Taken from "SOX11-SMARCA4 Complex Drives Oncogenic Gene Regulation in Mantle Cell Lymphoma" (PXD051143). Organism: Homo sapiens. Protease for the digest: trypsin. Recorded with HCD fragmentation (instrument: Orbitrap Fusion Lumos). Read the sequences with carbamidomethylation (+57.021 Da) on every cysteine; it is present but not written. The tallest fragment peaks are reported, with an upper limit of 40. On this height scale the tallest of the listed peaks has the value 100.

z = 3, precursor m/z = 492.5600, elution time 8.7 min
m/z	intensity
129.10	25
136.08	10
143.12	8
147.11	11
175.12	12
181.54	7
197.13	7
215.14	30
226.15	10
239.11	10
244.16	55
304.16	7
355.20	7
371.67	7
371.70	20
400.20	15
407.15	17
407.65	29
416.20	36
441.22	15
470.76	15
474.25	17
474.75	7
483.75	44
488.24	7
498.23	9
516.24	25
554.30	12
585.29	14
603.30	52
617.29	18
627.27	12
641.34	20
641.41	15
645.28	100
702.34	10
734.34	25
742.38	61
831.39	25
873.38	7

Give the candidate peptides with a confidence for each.
ERTEEPMETEPK
ID confidence: 0.99

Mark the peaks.
129.10	y1-H2O
147.11	y1
226.15	y2-H2O
244.16	y2
355.20	y3-H2O
371.67	b6(2+)
416.20	y7(2+)
474.25	y4
488.24	a4
498.23	b4-H2O
516.24	b4
585.29	y5-H2O
603.30	y5
617.29	a5
627.27	b5-H2O
645.28	b5
734.34	y6
831.39	y7
873.38	b7

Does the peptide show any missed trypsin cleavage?
1 found, after R2.

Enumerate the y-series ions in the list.
y1, y2, y4, y5, y6 and y7.

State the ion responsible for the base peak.
m/z 645.28: b5, the first 5 residues (ERTEE), charge 1+.